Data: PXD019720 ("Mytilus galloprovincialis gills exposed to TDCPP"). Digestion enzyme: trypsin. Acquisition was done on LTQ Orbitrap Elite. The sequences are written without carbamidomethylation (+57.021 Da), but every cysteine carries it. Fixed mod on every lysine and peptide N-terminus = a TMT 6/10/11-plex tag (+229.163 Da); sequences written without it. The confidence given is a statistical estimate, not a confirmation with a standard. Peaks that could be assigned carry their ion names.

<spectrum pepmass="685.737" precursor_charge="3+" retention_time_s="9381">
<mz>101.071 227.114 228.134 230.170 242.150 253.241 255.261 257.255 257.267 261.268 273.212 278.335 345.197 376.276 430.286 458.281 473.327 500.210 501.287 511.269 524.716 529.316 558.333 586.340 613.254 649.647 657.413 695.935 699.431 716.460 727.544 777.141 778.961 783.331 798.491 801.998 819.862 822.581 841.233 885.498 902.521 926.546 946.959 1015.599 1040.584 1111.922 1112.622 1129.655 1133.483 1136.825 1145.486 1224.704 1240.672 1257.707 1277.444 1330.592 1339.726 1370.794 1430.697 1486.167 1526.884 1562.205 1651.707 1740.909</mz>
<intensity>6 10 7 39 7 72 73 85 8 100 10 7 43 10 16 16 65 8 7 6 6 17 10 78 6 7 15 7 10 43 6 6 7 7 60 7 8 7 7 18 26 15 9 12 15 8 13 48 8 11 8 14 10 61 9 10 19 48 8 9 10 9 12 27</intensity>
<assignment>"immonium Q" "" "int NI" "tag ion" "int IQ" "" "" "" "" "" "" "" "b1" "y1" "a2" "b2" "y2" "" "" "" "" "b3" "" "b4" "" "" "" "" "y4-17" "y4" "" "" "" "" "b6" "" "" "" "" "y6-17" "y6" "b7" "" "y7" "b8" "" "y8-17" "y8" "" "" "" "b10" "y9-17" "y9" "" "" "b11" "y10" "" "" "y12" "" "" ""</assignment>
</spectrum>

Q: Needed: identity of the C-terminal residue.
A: K, lysine.

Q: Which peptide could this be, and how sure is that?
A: DLAGVIQNIADSRPK
Probability: 99%

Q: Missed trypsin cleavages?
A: Missed cleavages: none.

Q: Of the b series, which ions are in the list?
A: b1, b2, b3, b4, b6, b7, b8, b10 and b11.

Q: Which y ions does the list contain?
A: y1, y2, y4, y6, y7, y8, y9, y10 and y12.

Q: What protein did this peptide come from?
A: Adenylate kinase (MGAL_10B025828, A0A8B6CT20), residues 247 to 261; the same sequence is also encoded elsewhere (other genes: 1).